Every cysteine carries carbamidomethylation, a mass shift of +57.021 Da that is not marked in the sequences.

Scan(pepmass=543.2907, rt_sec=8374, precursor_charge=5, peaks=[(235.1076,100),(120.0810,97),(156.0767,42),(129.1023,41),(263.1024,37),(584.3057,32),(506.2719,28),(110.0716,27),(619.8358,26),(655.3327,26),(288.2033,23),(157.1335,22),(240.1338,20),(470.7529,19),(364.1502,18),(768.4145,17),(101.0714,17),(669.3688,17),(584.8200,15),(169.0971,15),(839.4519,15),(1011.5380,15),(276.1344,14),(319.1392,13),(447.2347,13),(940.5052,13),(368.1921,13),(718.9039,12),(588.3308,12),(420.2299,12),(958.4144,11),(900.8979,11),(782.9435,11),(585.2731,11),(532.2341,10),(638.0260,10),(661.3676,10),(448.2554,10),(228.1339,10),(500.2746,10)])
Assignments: 101.0714 [Q immonium] | 110.0716 [H immonium] | 120.0810 [F immonium] | 156.0767 [y1] | 169.0971 [internal PA] | 228.1339 [internal VAG] | 235.1076 [a2] | 240.1338 [internal PAA] | 263.1024 [b2] | 276.1344 [internal FQ] | 319.1392 [y2] | 364.1502 [b3] | 368.1921 [internal PAAQ] | 420.2299 [y7++] | 447.2347 [y3] | 470.7529 [y8++] | 506.2719 [y9++] | 619.8358 [y12++] | 655.3327 [y5] | 661.3676 [y19+++] | 669.3688 [y13++] | 718.9039 [y14++] | 768.4145 [y6] | 782.9435 [y15++] | 839.4519 [y7] | 940.5052 [y8] | 1011.5380 [y9]
Putative peptide: DFTPAAQAAFQKVVAGVATALAHKYH
ID confidence: 0.99
Chemical formula: C125H190N34O34; Theoretical neutral mass: 2711.4184 Da; Precursor mass error: -0.5 ppm; Matched intensity: 75%; Bonds covered: 15 of 25; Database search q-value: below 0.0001; Precursor neutral mass: 2711.417 Da

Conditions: The analysed material came from Mus musculus. The proteins were cleaved with trypsin.